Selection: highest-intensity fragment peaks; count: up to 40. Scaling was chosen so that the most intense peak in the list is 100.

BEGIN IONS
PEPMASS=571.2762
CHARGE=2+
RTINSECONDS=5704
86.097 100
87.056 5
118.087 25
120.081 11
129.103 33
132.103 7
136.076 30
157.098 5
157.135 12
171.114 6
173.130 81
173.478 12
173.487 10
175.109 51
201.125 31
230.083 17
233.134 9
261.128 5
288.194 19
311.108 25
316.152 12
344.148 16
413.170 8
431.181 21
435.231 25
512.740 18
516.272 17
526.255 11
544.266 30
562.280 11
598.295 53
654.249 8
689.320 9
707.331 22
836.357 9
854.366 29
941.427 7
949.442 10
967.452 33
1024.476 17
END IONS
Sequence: SLDDIYM[+15.9949]IGV
Estimated confidence: 99%
Theoretical neutral mass: 1140.5373 Da
Intensity explained: 85%
Cleavages seen: 8 of 9
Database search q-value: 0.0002
From protein: Lipase member H (LIPH, Q8WWY8)
Location: 144-153
Stretches of unproven order: S1-L2
Fragment ions:
mz,ion
118.09,y1 +V
175.11,y2 +G
288.19,y3 +I
435.23,y4 +M[+15.9949]
598.30,y5 +Y
941.43,y8 +DDI
201.13,b2 +SL
316.15,b3 +D
431.18,b4 +D
544.27,b5 +I
707.33,b6 +Y
854.37,b7 +M[+15.9949]
967.45,b8 +I
1024.48,b9 +G
157.10,y2-H2O
413.17,b4-H2O
526.26,b5-H2O
689.32,b6-H2O
836.36,b7-H2O
949.44,b8-H2O
173.13,a2
516.27,a5
562.28,parent-H2O++
171.11,internal-IG
233.13,internal-M[+15.9949]I-CO
261.13,internal-M[+15.9949]I
311.11,internal-YM[+15.9949]
344.15,internal-LDD
86.10,Imm-L/I
136.08,Imm-Y

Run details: Species sampled: Homo sapiens. No protease was used to prepare these peptides. Fragmentation was carried out by HCD, with Orbitrap Fusion as the instrument.